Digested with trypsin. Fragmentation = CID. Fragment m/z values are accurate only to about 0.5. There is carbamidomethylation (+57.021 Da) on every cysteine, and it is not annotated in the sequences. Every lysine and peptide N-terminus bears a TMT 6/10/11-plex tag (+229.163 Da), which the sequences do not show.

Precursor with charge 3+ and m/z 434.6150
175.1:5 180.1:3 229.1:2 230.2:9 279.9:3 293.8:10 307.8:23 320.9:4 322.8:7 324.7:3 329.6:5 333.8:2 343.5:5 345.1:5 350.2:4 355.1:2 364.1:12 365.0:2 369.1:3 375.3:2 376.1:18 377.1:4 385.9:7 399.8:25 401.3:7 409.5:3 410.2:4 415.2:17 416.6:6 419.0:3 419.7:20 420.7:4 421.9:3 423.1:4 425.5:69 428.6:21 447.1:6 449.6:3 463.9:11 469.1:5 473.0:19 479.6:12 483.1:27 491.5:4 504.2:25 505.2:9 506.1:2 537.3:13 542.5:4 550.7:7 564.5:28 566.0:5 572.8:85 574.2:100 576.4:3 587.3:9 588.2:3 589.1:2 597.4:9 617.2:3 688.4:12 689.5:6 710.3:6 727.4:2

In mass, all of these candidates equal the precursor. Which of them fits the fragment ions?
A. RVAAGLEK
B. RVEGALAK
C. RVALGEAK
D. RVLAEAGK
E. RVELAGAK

E, peptide RVELAGAK.

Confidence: 0.99
Annotated peaks: b3++ = 307.8 | b4++ = 364.1 | y1 = 376.1 | y1 13C = 377.1 | b5++ = 399.8 | y2 = 447.1 | b7++ = 463.9 | y3 = 504.2 | y3 13C = 505.2 | b3-NH3 = 597.4 | y5 = 688.4 | y5 13C = 689.5 | b4 = 727.4